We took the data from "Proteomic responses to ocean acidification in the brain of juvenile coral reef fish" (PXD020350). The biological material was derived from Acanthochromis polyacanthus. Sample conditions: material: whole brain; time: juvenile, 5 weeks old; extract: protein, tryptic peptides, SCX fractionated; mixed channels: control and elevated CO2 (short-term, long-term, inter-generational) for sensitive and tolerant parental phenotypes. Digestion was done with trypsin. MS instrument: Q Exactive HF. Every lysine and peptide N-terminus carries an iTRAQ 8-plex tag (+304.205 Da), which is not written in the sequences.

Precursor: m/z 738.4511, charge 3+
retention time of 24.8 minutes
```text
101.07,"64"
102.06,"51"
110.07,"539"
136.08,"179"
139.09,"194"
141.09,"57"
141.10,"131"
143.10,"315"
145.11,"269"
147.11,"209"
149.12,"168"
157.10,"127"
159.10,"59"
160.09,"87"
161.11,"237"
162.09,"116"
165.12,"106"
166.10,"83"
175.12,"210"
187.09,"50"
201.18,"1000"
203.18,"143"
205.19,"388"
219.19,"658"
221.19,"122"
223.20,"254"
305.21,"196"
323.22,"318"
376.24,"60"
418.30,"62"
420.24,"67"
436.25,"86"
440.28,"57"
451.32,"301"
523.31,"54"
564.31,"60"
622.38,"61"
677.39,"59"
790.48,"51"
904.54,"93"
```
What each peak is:
  101.07 imm Q
  305.21 intact tag
  436.25 b1+
  451.32 y1+
  564.31 b3+
  677.39 b4+
  790.48 b5+
  904.54 y5+
Top candidate: MGALISKPQLDK [90%]
Calculated mass: 2212.3381 Da | Mass error: -3.0 ppm | Explained intensity: 12% | Species: Acanthochromis polyacanthus | Observed mass: 2212.331 Da | Residues the ladder does not order: G2-A3, S6-K7, P8-D11